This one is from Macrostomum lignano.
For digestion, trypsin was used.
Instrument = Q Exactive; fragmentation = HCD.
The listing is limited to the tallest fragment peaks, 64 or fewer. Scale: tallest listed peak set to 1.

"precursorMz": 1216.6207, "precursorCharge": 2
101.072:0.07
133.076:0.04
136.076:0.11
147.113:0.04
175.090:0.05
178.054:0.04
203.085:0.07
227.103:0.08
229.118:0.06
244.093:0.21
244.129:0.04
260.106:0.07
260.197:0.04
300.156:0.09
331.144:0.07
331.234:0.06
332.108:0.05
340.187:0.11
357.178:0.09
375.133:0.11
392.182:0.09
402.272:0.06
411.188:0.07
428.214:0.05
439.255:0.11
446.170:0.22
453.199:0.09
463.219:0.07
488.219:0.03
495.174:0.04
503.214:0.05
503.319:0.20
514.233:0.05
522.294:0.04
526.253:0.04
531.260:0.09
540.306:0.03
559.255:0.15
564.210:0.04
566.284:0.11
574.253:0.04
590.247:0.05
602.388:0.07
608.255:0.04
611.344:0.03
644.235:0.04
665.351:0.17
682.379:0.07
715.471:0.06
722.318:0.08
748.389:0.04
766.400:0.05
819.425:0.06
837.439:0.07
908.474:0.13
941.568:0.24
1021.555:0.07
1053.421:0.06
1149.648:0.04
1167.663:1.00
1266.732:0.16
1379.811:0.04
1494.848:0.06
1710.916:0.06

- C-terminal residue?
  That is lysine (K).

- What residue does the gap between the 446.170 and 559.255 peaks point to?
  Subtraction gives 113.085, which matches the residue mass of leucine or isoleucine (L/I) (113.084).

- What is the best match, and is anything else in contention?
  1. AMQDLYSEDLVPEPELVTAALK | very high, 99%

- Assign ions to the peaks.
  [(101.072, "Q immonium"), (136.076, "Y immonium"), (147.113, "y1+"), (175.090, "a2+"), (203.085, "b2+"), (227.103, "PE internal"), (229.118, "DL internal"), (244.093, "QD internal"), (244.129, "TAA internal"), (260.106, "MQ internal"), (260.197, "y2+"), (331.144, "b3+"), (331.234, "y3+"), (332.108, "SED internal"), (340.187, "PEL internal"), (357.178, "QDL internal"), (375.133, "MQD internal"), (392.182, "DLY internal"), (402.272, "y4+"), (439.255, "LVPE internal"), (446.170, "b4+"), (453.199, "PEPE internal"), (488.219, "MQDL internal"), (495.174, "YSED internal"), (503.319, "y5+"), (531.260, "a5+"), (540.306, "PELVT internal"), (559.255, "b5+"), (566.284, "PEPEL internal"), (602.388, "y6+"), (611.344, "PELVTA internal"), (665.351, "PEPELV internal"), (715.471, "y7+"), (722.318, "b6+"), (941.568, "y9+"), (1053.421, "b9+"), (1149.648, "y11-H2O+"), (1167.663, "y11+"), (1266.732, "y12+"), (1379.811, "y13+"), (1494.848, "y14+"), (1710.916, "y16+")]

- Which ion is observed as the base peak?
  That peak, m/z 1167.663, is y11+: the last 11 residues (PEPELVTAALK), charge 1+.

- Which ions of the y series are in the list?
  y1, y2, y3, y4, y5, y6, y7, y9, y11, y12, y13, y14 and y16.

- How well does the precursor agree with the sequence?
  Calculated m/z: 1216.6169; error: +3.1 ppm.

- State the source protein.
  Serine hydroxymethyltransferase (A0A1I8GMD5), residues 65 to 86; it is shared, with other genes numbering 3.